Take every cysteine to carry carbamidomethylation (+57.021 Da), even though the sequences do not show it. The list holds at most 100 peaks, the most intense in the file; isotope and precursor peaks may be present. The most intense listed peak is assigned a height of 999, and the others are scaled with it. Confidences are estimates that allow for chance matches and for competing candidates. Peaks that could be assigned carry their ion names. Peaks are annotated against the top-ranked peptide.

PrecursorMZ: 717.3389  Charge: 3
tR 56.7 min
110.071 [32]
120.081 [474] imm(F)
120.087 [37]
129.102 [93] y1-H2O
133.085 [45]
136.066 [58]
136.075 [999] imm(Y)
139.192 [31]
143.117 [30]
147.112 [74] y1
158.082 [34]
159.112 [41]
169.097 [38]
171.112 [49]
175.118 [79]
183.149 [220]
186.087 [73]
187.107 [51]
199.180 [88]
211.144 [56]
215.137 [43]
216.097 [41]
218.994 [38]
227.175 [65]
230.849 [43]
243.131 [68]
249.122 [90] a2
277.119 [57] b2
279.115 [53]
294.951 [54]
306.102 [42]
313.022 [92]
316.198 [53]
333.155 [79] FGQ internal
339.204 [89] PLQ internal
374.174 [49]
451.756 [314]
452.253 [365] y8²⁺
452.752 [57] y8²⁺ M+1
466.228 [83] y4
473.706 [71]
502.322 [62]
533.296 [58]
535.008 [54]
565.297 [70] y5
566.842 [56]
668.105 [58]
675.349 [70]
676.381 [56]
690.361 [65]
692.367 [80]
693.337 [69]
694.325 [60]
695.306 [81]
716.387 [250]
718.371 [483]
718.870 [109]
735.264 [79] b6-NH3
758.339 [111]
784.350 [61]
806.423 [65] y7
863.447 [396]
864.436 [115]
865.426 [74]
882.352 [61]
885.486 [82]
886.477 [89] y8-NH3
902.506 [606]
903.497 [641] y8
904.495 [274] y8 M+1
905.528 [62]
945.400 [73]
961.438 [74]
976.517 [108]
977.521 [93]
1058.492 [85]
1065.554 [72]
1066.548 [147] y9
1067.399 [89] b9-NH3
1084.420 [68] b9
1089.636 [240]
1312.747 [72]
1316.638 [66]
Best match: FENTEMFGQYPLQVN[+0.9840]GFK, 0.70 or FENTEMFGQYPLQVNGFK at M+1, 0.20
The extra dalton could be deamidation or an isotope peak.
Source protein: Ubiquitin carboxyl-terminal hydrolase 25 (USP25, Q9UHP3)
Protein positions: 314-331
Organism: Homo sapiens

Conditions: Source species: Homo sapiens. The enzyme used for digestion was trypsin. The peptide ions were fragmented by HCD.